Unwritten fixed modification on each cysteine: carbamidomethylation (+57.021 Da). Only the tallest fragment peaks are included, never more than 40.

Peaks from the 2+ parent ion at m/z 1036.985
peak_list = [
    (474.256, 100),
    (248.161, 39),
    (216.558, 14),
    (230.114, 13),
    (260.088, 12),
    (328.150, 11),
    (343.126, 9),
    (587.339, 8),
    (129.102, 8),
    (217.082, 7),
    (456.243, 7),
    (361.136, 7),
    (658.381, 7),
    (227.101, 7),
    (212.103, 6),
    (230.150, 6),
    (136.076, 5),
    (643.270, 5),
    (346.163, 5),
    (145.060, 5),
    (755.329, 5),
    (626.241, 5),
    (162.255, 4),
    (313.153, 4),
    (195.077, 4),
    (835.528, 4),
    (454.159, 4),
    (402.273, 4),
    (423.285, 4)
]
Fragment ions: 474.26 y4 | 248.16 y2 | 230.11 internal TQ | 260.09 b3 | 328.15 internal PET | 343.13 b4-H2O | 587.34 y5 | 129.10 y1-H2O | 217.08 internal DT | 456.24 y4-H2O | 361.14 b4 | 658.38 y6 | 227.10 internal PE | 212.10 internal TQ-H2O | 230.15 y2-H2O | 136.08 immonium Y | 643.27 b7-H2O | 145.06 b2
Top candidate: SGDTQTAADLEYYAIPETK - probable
Chemical formula: C90H137N21O35
Monoisotopic mass: 2071.9586 Da
Matched intensity: 82%
Bonds covered: 7 of 18
Species: Aspergillus fumigatus

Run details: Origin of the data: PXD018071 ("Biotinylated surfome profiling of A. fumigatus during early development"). Species of origin: Aspergillus fumigatus CEA10. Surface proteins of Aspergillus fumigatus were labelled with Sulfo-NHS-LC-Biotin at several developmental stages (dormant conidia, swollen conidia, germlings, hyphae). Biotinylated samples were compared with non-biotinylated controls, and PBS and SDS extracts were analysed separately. The sample: strain: CEA10; extract: SDS buffer extract. Peptides were produced with trypsin as the protease. MS instrument: Q Exactive HF.